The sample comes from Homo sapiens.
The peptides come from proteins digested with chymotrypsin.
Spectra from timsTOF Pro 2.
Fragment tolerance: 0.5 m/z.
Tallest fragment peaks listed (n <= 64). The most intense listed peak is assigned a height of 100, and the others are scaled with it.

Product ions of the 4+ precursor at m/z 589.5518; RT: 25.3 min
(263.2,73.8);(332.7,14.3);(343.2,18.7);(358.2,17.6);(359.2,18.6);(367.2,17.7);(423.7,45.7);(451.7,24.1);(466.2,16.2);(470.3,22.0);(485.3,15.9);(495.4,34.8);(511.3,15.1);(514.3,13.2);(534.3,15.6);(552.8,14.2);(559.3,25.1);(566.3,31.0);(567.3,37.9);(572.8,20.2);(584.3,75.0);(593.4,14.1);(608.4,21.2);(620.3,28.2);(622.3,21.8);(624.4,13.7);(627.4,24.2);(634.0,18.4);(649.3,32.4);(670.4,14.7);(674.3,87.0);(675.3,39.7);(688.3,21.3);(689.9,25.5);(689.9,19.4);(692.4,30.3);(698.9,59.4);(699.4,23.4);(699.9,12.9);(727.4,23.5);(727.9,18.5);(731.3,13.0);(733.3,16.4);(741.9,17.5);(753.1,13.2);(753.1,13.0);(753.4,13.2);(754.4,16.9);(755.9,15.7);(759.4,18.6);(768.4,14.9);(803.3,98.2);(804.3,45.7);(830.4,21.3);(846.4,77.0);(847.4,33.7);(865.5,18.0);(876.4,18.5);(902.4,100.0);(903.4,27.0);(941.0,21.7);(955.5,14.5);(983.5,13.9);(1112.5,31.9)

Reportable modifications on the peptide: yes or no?
No reportable modification.

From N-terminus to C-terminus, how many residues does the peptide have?
A total of 21 residues.

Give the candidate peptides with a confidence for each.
{"VEERSGEDPLVKGIPEDKNPF": "near certain, 99%"}

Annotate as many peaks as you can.
y2 = 263.2, b3 = 358.2, y3-H2O = 359.2, y7 2+ = 423.7, b8 2+ = 451.7, b4 = 514.3, y10 2+ = 572.8, b5-NH3 = 584.3, y5 = 620.3, y11 2+ = 622.3, b13-H2O 2+ = 689.9, b13 2+ = 698.9, y13 2+ = 727.4, y6-H2O = 731.3, y20 3+ = 753.1, a7 = 759.4, y7 = 846.4, y7 iso1 = 847.4, b8 = 902.4, b8 iso1 = 903.4, b10 = 1112.5

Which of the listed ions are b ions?
b3, b4, b8, b10 and b13.

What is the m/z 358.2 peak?
The ion at m/z 358.2 is b3, corresponding to the first 3 residues (VEE), charge 1+.